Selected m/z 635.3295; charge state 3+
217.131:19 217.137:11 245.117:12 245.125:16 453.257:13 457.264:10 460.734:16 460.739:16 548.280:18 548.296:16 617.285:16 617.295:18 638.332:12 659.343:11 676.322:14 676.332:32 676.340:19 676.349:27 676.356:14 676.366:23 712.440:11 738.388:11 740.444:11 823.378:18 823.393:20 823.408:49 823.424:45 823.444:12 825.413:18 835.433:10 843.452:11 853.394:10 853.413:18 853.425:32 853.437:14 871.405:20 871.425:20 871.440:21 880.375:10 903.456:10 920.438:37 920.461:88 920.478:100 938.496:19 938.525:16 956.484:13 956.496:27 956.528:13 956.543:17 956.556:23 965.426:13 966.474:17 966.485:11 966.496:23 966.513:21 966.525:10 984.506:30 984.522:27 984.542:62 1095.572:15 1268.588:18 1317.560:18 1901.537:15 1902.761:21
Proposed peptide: EDGVVRGASIPFQFRPE (prob. 90%)
PTMs: none
Backbone bonds with an ion: 5 of 16
From protein: Calcium-binding and coiled-coil domain-containing protein 2 (CALCOCO2, Q13137)
Residues: 112-128
Fragment ions: 548.280 y4; 676.340 y5; 823.408 y6; 920.461 y7; 460.734 y7^2; 871.425 b9; 984.506 b10; 853.413 b9-18; 966.496 b10-18; 676.356 PFQFR internal

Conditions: Organism: Homo sapiens. HLA-DQ-bound peptides were purified with an HLA-DQ-specific antibody from 16 HLA-homozygous B lymphoblastoid cell lines covering 14 frequent HLA-DQ molecules. The data were used to train and evaluate a peptide presentation predictor and to test whether trans-only HLA-DQ alpha/beta variants contribute to the HLA-DQ immunopeptidome. Each cell line's eluate was fractionated by reversed-phase HPLC, and each fraction was run separately. The sample: run type: fraction series; strain: IHW09043; material: HLA-homozygous B lymphoblastoid cells; medium: RPMI with 15% fetal bovine serum and sodium pyruvate; extract: HLA-DQ-bound peptides (SPVL3 antibody affinity eluate); fraction: RP-HPLC fraction 22. The peptides went into the measurement without being digested by a protease. MS/MS acquired on TripleTOF 5600.